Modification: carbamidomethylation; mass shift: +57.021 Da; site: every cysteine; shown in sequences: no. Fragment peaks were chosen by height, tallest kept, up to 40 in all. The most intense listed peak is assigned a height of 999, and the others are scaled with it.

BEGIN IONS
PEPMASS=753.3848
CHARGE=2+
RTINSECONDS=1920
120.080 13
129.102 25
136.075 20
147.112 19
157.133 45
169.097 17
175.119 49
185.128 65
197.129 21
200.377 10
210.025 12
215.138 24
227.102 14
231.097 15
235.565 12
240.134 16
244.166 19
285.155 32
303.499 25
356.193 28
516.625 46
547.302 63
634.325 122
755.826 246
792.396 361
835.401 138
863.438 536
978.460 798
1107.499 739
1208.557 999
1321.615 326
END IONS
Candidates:
1. AILTEDASASGMIAR 0.99
Modifications: none
Formula: C62H108N18O23S
Error: -0.3 ppm
Matched intensity: 79%
Bond coverage: 9 of 14
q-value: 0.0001
Observed mass: 1504.755 Da
Order taken from the database: A1-I2, S8-A9, G11-A14
Explained peaks:
- 175.12: y1
- 547.30: y5
- 634.33: y6
- 792.40: y8
- 863.44: y9
- 978.46: y10
- 1107.50: y11
- 1208.56: y12
- 185.13: b2
- 157.13: a2
- 197.13: internal LT-18
- 215.14: internal LT
- 231.10: internal TE

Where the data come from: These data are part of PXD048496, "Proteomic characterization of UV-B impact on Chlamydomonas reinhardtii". Organism(s): Chlamydomonas reinhardtii. Conditions of this sample: material: cells, membrane-enriched pellet; treatment: UV-B; time: 16 h; medium: High Salt Medium. Protein cleavage by trypsin. Instrument of acquisition: Q Exactive HF.